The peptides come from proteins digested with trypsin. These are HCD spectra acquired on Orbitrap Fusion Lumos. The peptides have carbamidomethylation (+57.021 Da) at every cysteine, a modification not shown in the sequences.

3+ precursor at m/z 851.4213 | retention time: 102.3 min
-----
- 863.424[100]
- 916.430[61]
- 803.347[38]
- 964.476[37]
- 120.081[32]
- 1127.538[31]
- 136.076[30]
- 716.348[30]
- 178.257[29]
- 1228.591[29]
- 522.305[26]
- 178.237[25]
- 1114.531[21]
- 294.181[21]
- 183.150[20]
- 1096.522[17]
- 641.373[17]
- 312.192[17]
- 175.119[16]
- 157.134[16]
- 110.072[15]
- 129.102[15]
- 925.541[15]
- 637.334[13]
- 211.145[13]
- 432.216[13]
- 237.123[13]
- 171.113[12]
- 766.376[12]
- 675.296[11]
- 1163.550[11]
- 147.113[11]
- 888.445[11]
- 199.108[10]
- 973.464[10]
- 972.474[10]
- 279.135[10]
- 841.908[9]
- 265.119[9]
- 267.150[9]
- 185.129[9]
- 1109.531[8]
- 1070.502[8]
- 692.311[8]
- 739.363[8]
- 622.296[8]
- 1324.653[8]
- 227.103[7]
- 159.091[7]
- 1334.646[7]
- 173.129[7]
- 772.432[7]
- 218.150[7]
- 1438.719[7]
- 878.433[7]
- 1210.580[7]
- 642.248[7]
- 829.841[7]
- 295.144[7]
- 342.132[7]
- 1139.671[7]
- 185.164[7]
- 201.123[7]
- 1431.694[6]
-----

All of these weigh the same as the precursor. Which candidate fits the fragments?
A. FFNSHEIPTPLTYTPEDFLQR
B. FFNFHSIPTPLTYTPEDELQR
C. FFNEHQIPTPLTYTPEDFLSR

Answer: C (FFNEHQIPTPLTYTPEDFLSR).

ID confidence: very strong
Interpreted peaks: H immonium 110.072; F immonium 120.081; Y immonium 136.076; internal PT-CO 171.113; internal LS-CO 173.129; y1 175.119; internal IP-CO 183.150; internal PT 199.108; internal LS 201.123; internal IP 211.145; internal PE 227.103; internal TY-CO 237.123; internal TY 265.119; a2 267.150; internal IPT-H2O 294.181; b2 295.144; internal IPT 312.192; internal PED 342.132; y7++ 432.216; y4 522.305; y5 637.334; b5 675.296; y6 766.376; b6 803.347; y7 863.424; b7 916.430; y8 964.476; b9-H2O 1096.522; y9-H2O 1109.531; b9 1114.531; y9 1127.538; y10-H2O 1210.580; y10 1228.591; y12 1438.719